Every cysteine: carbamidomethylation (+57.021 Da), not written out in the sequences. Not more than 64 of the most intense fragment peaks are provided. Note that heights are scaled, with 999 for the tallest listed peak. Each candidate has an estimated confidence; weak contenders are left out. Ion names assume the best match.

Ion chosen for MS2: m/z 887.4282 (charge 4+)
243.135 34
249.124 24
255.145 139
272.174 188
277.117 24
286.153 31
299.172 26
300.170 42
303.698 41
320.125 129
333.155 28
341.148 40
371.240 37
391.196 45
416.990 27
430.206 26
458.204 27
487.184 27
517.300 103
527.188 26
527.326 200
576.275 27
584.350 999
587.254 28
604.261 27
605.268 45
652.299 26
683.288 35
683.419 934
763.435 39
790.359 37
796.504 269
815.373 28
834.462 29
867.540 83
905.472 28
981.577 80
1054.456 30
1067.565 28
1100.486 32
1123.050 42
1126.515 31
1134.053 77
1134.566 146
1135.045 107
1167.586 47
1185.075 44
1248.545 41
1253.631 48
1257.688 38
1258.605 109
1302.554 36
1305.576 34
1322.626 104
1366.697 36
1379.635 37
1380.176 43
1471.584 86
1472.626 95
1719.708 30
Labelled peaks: 249.12: internal-FT | 255.15: y2-NH3 | 272.17: y2 | 277.12: internal-FE | 286.15: internal-VW | 299.17: internal-NAI | 300.17: internal-WI | 320.13: internal-FGD | 333.16: b3 | 371.24: y3 | 458.20: internal-GDVW | 487.18: b5-H2O | 527.33: y5 | 576.28: a6 | 584.35: y6 | 587.25: b6-NH3 | 604.26: b6 | 683.42: y7 | 790.36: b7 | 796.50: y8 | 867.54: y9 | 981.58: y10 | 1054.46: b9 | 1123.05: y21(2+) | 1257.69: y12 | 1302.55: b11 | 1322.63: y24(2+)
Peptide call: GQFGDVWIEFTPNEEGKGFEFENAIVGGVVPR with a sodium ion in place of a proton (+21.982 Da) (unlocalised), about even
Neutral mass: 3545.684 Da

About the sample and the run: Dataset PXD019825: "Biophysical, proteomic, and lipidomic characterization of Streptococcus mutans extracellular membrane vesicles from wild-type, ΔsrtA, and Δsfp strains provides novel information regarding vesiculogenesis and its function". This one is from Streptococcus mutans serotype C. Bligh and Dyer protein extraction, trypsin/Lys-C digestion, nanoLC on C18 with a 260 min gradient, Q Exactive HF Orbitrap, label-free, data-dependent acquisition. Sample details: material: cytoplasmic membrane; medium: Terleckyj defined medium; genotype: srtA deletion. Digestion of the proteins employed trypsin. Instrument of acquisition: Q Exactive HF.